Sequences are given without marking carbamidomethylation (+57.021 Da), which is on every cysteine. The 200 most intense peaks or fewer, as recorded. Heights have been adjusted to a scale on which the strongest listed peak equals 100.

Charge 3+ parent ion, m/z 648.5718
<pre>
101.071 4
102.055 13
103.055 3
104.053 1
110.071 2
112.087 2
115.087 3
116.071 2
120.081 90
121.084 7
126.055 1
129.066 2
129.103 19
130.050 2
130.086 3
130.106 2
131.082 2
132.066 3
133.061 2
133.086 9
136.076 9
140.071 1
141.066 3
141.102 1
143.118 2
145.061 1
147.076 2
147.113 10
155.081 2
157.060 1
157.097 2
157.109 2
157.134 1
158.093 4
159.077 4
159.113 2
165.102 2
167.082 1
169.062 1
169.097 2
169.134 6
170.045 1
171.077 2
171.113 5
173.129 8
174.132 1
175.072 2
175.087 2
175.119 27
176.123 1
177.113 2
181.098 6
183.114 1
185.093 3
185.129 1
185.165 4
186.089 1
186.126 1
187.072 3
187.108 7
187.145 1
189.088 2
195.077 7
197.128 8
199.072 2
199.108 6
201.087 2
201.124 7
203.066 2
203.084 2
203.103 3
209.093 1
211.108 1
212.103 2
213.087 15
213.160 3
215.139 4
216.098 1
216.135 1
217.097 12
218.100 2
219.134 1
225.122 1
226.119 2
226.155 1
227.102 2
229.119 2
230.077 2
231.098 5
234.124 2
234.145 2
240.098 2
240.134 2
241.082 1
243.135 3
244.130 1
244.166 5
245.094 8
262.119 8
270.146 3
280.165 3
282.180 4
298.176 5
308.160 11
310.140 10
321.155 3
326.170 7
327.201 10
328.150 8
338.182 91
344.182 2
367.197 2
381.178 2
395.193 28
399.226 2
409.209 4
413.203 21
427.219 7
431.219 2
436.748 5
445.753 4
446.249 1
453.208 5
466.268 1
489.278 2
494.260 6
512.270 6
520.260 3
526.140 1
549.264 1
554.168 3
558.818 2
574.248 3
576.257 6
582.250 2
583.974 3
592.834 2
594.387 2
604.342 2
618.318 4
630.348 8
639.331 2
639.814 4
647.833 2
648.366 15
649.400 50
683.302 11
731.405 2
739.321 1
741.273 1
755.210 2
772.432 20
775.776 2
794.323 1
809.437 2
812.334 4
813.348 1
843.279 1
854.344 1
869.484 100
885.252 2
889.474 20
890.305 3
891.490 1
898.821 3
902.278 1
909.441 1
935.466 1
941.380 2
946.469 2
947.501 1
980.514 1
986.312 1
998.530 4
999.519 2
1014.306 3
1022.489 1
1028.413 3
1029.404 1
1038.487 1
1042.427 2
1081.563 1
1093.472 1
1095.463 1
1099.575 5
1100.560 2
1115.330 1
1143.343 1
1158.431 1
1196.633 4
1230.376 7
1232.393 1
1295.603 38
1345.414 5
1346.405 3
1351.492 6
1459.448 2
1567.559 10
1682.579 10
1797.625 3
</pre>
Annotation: 175.119 y1+ +R, 338.182 y2+ +Y, 453.208 y3+ +D, 582.250 y4+ +E, 683.302 y5+ +T, 812.334 y6+ +E, 941.380 y7+ +E, 1042.427 y8+ +T, 1351.492 y11+ +GD(na)D, 1567.559 y13+ +SE, 1682.579 y14+ +D, 898.821 y15++ +N, 262.119 b2+ +FN, 902.278 b8+, 157.109 y1-H2O+, 158.093 y1-NH3+, 321.155 y2-NH3+, 794.323 y6-H2O+, 775.776 y13-NH3++, 890.305 y15-NH3++, 245.094 b2-NH3+, 885.252 b8-NH3+, 1115.330 b10-NH3+, 1345.414 b12-NH3+, 234.124 a2+, 102.055 E immonium, 112.087 R-NH3 immonium, 120.081 F immonium, 136.076 Y immonium, 121.084 F immonium isotope, 176.123 y1+ isotope
Proposed peptide: FNDSEGDDTEETEDYR and a sodium ion in place of a proton (+21.982 Da), position not fixed by the fragments (confidence 90%)
Protein's organism: Homo sapiens; Precursor neutral mass: 1942.694 Da

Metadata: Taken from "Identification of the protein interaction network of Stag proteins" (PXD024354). The sample was prepared from Homo sapiens. Conditions of this sample: strain: HCT116 RAD21-mAID-mClover OsTIR1; material: chromatin-bound protein immunoprecipitate. Proteins were proteolysed with trypsin. Run on Q Exactive. Processing: isotope clusters collapsed and converted to charge 1; other peaks left as measured.